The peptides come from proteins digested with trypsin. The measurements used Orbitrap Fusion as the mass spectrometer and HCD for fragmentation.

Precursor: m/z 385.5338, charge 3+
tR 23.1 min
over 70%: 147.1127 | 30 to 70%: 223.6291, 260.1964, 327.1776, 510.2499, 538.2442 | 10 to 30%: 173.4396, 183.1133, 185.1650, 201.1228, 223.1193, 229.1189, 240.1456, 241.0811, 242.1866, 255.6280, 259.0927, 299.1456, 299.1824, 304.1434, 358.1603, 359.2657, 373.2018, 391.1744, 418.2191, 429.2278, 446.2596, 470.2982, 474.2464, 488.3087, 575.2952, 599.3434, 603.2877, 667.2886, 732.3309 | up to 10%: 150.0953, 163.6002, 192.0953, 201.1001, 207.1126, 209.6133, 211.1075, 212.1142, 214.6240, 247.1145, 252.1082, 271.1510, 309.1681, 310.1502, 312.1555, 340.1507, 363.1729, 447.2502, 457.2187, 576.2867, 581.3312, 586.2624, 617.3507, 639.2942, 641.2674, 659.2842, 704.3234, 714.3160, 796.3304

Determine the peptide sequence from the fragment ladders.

Charge 3+ and m/z 385.5338 put the neutral mass of the precursor at 1153.580 Da.

y ions read from the C-terminal end; the starting point is water plus a proton (19.018):
y1 147.1127: +128.0949 = K
y2 260.1964: +113.0837 = L/I
y3 359.2657: +99.0693 = V
y4 488.3087: +129.0430 = E
y5 617.3507: +129.0420 = E
Intact peptide (MH+) less the final y ion: 537.24 = residues left unassigned

The b ions, taken from the N-terminus, build up from a proton (1.007):
b2 304.1434: +303.1361 = a gap (could be M(+15.99) + R, in either order)
b3 391.1744: +87.0310 = S
b4 538.2442: +147.0698 = F
b5 667.2886: +129.0444 = E
b6 796.3304: +129.0418 = E
From: last b ion; to: whole peptide (MH+ - H2O); difference: 340.25 = residues left unassigned

From these steps alone: (303.1361 Da)SFEEVLK. L stands for leucine or isoleucine, which have the same mass.

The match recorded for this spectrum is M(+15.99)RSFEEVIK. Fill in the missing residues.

- M(+15.99)R: calculated 303.137, observed 303.1361
Calculated mass 1153.580 Da; observed 1153.580 Da.

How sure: firm
What each peak is:
ion	m/z
y1+	147.1127
b2-CH4SO+	240.1456
y2-H2O+	242.1866
y2+	260.1964
b2+	304.1434
b3-CH4SO+	327.1776
EEV-H2O internal	340.1507
EEV internal	358.1603
y3+	359.2657
b3+	391.1744
y4-H2O+	470.2982
b4-CH4SO+	474.2464
y4+	488.3087
a4+	510.2499
b4+	538.2442
y5-H2O+	599.3434
b5-CH4SO+	603.2877
y5+	617.3507
a5+	639.2942
b5+	667.2886
b6-CH4SO+	732.3309
b6+	796.3304